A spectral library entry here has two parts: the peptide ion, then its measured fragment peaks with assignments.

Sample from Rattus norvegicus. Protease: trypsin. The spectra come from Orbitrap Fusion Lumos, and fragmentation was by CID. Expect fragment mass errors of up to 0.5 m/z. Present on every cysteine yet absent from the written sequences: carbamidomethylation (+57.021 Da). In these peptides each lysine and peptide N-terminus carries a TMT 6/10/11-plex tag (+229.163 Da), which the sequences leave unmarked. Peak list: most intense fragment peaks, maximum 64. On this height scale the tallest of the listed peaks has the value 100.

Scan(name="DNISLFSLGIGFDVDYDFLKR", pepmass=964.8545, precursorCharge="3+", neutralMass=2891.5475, mass_to_charge=[396.9,536.1,536.9,643.2,644.1,659.4,772.5,773.5,792.5,803.1,887.3,888.2,891.5,913.6,919.5,920.5,922.8,927.0,929.4,932.3,935.6,938.5,942.3,944.4,946.4,947.4,948.4,950.8,952.5,953.3,987.7,988.8,989.8,1005.0,1005.8,1006.7,1008.9,1019.6,1039.8,1052.4,1056.2,1062.0,1071.7,1073.1,1077.1,1087.9,1102.7,1114.0,1118.2,1120.8,1161.6,1162.3,1176.7,1177.7,1218.4,1290.8,1333.0,1360.5,1368.6,1369.5,1370.4,1605.0,1609.9,1825.1], RelativeIntensity=[53,100,17,81,13,14,18,14,14,24,20,15,12,18,26,29,18,24,21,15,19,13,15,35,17,29,28,12,13,16,19,29,14,14,12,19,18,13,18,14,14,36,12,16,17,18,18,13,13,12,28,21,23,16,14,13,13,20,38,41,19,14,21,13], label=["y4^2","y6^2","","y8^2","","b4","b5","","y4","","y13^2","","a6","","b6","","","","","","","","","y14^2","","","","","","","y15^2","","","","","b7","","","","","","","","","","","b8-NH3","","","","y18^2","","b9","b9 13C","","","","","","","","","",""])
Probability correct: 0.99